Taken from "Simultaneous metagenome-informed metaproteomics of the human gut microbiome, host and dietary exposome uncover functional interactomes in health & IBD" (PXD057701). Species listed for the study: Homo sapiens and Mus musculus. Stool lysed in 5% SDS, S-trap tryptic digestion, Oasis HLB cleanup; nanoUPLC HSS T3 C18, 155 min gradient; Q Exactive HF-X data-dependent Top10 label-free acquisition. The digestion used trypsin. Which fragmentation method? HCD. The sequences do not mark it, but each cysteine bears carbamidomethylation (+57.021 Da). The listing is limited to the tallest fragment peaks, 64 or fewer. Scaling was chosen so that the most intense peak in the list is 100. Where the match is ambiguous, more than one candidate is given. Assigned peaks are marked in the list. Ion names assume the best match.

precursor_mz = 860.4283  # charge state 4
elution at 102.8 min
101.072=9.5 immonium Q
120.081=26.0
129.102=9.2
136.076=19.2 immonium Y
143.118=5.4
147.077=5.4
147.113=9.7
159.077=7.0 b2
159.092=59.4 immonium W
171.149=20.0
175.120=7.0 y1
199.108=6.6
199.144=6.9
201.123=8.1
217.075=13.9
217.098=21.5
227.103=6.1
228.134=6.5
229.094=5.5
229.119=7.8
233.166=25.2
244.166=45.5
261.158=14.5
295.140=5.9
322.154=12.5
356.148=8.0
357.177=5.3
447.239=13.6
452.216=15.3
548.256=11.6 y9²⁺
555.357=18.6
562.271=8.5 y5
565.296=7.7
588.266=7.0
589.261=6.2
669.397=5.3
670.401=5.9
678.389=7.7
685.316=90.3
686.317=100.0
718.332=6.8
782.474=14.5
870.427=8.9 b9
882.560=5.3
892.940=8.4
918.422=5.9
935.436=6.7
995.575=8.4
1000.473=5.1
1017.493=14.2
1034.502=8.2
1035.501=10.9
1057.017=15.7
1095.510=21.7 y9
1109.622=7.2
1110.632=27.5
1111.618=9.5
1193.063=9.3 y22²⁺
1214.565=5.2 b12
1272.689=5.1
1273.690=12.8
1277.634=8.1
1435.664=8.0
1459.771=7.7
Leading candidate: SAQLGDAVQLACLPPAGEILPNGAPCYISGWGR (prob. 0.60)
Measured neutral mass: 3437.684 Da
Further peaks fit a co-eluting peptide: FIWYNNVINPTLPK, 2+, precursor 859.97. Ions: y1 147.113, y2 244.166, b2 261.158, b3 447.239, y6 669.397, y7 782.474, y10 1109.622, y11 1272.689